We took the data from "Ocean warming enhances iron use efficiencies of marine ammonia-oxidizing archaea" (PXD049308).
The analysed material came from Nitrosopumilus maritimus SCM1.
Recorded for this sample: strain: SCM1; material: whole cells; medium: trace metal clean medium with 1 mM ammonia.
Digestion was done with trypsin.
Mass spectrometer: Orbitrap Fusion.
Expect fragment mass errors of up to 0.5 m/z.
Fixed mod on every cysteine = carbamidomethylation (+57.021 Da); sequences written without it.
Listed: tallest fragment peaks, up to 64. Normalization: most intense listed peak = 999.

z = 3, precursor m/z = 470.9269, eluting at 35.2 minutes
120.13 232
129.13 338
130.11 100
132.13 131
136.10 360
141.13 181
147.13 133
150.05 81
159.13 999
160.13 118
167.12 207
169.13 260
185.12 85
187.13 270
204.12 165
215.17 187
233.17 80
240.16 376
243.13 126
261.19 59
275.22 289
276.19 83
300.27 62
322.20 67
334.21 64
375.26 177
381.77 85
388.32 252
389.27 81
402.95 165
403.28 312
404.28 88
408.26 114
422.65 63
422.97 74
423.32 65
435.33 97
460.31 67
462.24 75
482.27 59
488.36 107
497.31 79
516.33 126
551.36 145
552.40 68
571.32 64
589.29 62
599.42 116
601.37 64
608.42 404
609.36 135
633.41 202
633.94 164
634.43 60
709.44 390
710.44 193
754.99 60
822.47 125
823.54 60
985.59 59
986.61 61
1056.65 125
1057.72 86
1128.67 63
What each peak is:
a2	159.13
y6	608.42
y7	709.44
imm. Y	136.10
y1-H2O	129.13
y3	275.22
b2	187.13
b2-H2O	169.13
y4	388.32
y7 M+1	710.44
y2	204.12
y5	551.36
y6 M+1	609.36
y1	147.13
y8	822.47
y10	1056.65
b5-H2O	408.26
y10 M+1	1057.72
y4 M+1	389.27
y5 M+1	552.40
b6-H2O	571.32
b6	589.29
y8 M+1	823.54
y9	985.59
Ranking:
* SVPAAYLTGYLAGK (0.99)
Elemental formula: C66H103N15O19
Calculated monoisotopic mass: 1409.7555 Da
Error: +2.4 ppm
Matched intensity: 53%
Bond coverage: 11 of 13
Protein match: Large ribosomal subunit protein uL18 (rpl18, A9A595)
Residues: 74-87